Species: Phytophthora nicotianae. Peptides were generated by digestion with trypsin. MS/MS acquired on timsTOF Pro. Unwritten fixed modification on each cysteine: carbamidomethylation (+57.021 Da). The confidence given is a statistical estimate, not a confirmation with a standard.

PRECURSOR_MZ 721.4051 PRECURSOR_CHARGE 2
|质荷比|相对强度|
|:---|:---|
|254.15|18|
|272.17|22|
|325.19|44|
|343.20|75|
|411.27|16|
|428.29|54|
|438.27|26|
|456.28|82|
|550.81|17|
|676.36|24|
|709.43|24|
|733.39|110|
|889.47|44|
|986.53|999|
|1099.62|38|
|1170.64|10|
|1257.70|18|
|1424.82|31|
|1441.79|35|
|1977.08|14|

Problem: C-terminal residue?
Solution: R, that is, arginine.

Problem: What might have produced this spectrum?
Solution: ALSALPGVGSIDVSR
Posterior probability: 0.99

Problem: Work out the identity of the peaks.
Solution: 676.36: y6+; 733.39: y7+; 889.47: y9+; 986.53: y10+; 1099.62: y11+; 1170.64: y12+; 1257.70: y13+; 343.20: b4+; 456.28: b5+; 709.43: b8+; 254.15: b3-H2O+; 325.19: b4-H2O+; 438.27: b5-H2O+; 428.29: a5+

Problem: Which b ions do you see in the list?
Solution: b4, b5 and b8.